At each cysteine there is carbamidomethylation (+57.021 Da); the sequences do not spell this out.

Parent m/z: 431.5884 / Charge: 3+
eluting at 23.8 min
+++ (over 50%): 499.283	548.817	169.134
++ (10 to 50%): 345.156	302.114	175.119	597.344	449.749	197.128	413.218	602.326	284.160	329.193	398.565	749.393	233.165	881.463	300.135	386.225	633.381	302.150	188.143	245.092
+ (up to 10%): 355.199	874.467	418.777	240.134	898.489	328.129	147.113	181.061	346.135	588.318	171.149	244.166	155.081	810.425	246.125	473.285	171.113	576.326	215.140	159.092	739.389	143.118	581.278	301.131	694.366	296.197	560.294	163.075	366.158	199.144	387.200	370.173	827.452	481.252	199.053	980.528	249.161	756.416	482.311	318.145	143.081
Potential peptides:
1. VPVVAAYVYRR (confidence 99%)
Formula: C61H97N17O14 | Theoretical neutral mass: 1291.7401 Da | Precursor error: +2.5 ppm | Matched intensity: 50% | Precursor neutral mass: 1291.743 Da | Order not fixed by the main ion series: Y7-R10
Interpreted peaks: 499.283: y8(2+), 548.817: y9(2+), 169.134: a2, 175.119: y1, 597.344: y10(2+), 449.749: y7(2+), 197.128: b2, 398.565: y10(3+), 881.463: y7-NH3, 898.489: y7, 171.149: internal VV-CO, 810.425: y6-NH3, 171.113: internal VA, 576.326: y4-NH3, 739.389: y5-NH3, 143.118: internal VA-CO, 296.197: b3, 199.144: internal VV, 827.452: y6, 980.528: y8-NH3, 756.416: y5, 143.081: internal AA

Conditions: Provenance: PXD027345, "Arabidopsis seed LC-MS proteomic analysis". The sample material stems from Arabidopsis thaliana. enzyme=trypsin. Instrument: Q Exactive HF; fragmentation: HCD.